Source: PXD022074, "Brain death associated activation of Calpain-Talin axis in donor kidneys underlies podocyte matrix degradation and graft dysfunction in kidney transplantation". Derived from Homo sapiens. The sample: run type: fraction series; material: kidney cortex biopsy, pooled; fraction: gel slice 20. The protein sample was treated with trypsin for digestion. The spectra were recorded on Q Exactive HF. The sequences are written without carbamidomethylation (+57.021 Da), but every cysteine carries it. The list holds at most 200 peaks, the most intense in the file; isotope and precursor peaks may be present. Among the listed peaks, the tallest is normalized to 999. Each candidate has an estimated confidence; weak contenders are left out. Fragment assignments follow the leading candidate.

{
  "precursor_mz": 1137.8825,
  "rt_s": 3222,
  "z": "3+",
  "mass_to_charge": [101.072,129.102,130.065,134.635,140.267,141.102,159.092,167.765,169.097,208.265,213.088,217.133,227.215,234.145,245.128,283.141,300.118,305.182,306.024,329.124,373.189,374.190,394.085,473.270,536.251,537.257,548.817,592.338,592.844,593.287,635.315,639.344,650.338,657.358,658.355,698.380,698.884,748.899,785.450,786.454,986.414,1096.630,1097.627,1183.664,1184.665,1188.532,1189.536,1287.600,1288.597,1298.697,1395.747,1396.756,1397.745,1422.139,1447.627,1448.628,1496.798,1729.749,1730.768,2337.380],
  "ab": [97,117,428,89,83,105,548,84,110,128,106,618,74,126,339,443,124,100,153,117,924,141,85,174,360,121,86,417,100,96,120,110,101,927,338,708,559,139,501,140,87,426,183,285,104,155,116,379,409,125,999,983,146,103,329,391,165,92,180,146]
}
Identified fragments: 234.145 y2 +SK | 305.182 y3 +A | 473.270 y5 +PA | 657.358 y7 +PS | 785.450 y8 +K | 1096.630 y11 +PTI | 548.817 y11(2+) | 1183.664 y12 +S | 592.338 y12(2+) | 1298.697 y13 +D | 1395.747 y14 +P | 698.380 y14(2+) | 1496.798 y15 +T | 748.899 y15(2+) | 245.128 b2 +[Delta:H(2)C(2)]-AF | 373.189 b3 +Q | 536.251 b4 +Y | 635.315 b5 +V | 1188.532 b10 | 1287.600 b11 +V | 1447.627 b12 +C | 1729.749 b15 +PAN | 129.102 y1-H2O | 639.344 y7-H2O | 217.133 a2 | 141.102 int. PA-CO | 169.097 int. PA | 213.088 int. PD | 283.141 int. PAN | 300.118 int. PDS | 101.072 imm Q | 159.092 imm W | 374.190 b3 iso1 | 537.257 b4 iso1 | 592.844 y12(2+) iso1 | 698.884 y14(2+) iso1 | 786.454 y8 iso1 | 1097.627 y11 iso1 | 1184.665 y12 iso1 | 1189.536 b10 iso1 | 1288.597 b11 iso1 | 1396.756 y14 iso1 | 1448.628 b12 iso1
Peptide call: [Delta:H(2)C(2)]-AFQYVETHGEVCPANWTPDSPTIKPSPAASK
ID confidence: 80%